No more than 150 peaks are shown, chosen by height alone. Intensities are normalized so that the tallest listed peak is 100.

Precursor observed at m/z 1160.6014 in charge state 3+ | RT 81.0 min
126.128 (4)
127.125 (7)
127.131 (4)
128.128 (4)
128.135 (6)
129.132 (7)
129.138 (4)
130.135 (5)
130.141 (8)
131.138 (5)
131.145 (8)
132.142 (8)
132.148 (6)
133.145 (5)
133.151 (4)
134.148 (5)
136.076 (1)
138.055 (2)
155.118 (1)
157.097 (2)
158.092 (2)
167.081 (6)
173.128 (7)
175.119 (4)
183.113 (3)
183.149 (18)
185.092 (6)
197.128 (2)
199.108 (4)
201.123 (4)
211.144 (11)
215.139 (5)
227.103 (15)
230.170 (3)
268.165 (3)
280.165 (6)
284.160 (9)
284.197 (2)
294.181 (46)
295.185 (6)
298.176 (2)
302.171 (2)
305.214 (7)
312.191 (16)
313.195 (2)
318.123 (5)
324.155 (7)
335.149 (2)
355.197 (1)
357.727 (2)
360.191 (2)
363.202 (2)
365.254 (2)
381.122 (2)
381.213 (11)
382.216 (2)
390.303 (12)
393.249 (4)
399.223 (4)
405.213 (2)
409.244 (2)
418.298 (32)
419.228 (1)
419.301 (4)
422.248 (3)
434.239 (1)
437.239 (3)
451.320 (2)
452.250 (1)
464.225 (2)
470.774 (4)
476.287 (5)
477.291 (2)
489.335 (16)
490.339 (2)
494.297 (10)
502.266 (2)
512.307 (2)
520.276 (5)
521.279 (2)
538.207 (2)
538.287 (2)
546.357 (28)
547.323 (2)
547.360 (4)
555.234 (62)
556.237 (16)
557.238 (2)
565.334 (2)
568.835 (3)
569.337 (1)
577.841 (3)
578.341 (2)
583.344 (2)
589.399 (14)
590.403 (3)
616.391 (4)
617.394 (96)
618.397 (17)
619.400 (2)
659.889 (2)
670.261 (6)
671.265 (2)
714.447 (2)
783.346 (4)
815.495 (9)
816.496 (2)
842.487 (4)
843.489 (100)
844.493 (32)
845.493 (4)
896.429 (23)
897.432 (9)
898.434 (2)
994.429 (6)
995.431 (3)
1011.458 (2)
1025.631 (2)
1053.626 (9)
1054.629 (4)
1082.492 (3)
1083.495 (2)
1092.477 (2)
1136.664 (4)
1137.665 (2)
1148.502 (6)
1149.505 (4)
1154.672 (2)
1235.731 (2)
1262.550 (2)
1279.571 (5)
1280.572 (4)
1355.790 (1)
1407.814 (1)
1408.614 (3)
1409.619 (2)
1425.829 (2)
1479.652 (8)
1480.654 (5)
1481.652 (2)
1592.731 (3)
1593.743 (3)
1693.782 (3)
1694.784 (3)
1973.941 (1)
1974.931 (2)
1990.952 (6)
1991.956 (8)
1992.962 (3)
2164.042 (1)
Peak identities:
175.119: y1 +R
335.149: y2 +C[Carbamidomethyl]
555.234: y4 +GY
670.261: y5 +D
783.346: y6 +I
896.429: y7 +L
1011.458: y8 +D
1082.492: y9 +A
418.298: b1 +[TMTpro]-I
489.335: b2 +A
546.357: b3 +G
617.394: b4 +A
714.447: b5 +P
843.489: b6 +E
1053.626: b8 +PL
1154.672: b9 +T
1425.829: b12 +VTA
158.092: y1-NH3
318.123: y2-NH3
538.207: y4-NH3
994.429: y8-NH3
1279.571: y11-CH4SO
1408.614: y12-CH4SO
1479.652: y13-CH4SO
1592.731: y14-CH4SO
1693.782: y15-CH4SO
1990.952: y18-CH4SO
1136.664: b9-H2O
1235.731: b10-H2O
1407.814: b12-H2O
390.303: a1
589.399: a4
815.495: a6
1025.631: a8
157.097: internal-PS-CO
167.081: internal-PS-H2O
173.128: internal-TV-CO
183.113: internal-TV-H2O
183.149: internal-PL-CO
185.092: internal-PS
197.128: internal-LT-H2O
199.108: internal-PE-CO
201.123: internal-TV
211.144: internal-PL
215.139: internal-LT
227.103: internal-PE
280.165: internal-PSL-H2O
284.160: internal-TVT-H2O
294.181: internal-PLT-H2O
298.176: internal-PSL
302.171: internal-TVT
312.191: internal-PLT
324.155: internal-PEP
381.122: internal-GYC[Carbamidomethyl]
399.223: internal-PSLT
437.239: internal-PEPL
512.307: internal-PLTVT
538.287: internal-PEPLT
583.344: internal-PLTVTA
136.076: imm Y
305.214: whole tag
126.128: reporter
127.125: reporter
127.131: reporter
128.128: reporter
128.135: reporter
129.132: reporter
129.138: reporter
130.135: reporter
130.141: reporter
131.138: reporter
131.145: reporter
132.142: reporter
132.148: reporter
133.145: reporter
133.151: reporter
134.148: reporter
295.185: internal-PLT-H2O 13C
313.195: internal-PLT 13C
419.301: b1 13C
490.339: b2 13C
547.360: b3 13C
556.237: y4 13C
557.238: y4 13C2
590.403: a4 13C
618.397: b4 13C
619.400: b4 13C2
671.265: y5 13C
816.496: a6 13C
844.493: b6 13C
845.493: b6 13C2
897.432: y7 13C
898.434: y7 13C2
995.431: y8-NH3 13C
1054.629: b8 13C
1083.495: y9 13C
1137.665: b9-H2O 13C
1280.572: y11-CH4SO 13C
1409.619: y12-CH4SO 13C
1480.654: y13-CH4SO 13C
1481.652: y13-CH4SO 13C2
1593.743: y14-CH4SO 13C
1694.784: y15-CH4SO 13C
1991.956: y18-CH4SO 13C
1992.962: y18-CH4SO 13C2
Likeliest peptide: [TMTpro]-IAGAPEPLTVTAPSLTIAENM[Oxidation]ADLIDGYC[Carbamidomethyl]R
Probability: 90%
Monoisotopic mass: 3478.7648 Da | Bonds covered: 17 of 29 | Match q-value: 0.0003 | Protein's organism: Rattus norvegicus | Order not shown by the fragments: P7-L8, V10-A12, P13-M21, G27-Y28

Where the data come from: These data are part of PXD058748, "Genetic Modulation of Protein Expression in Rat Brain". Derived from Rattus norvegicus. Sample details: material: whole brain. The digestion used trypsin. Instrument and fragmentation method: Orbitrap Fusion, HCD.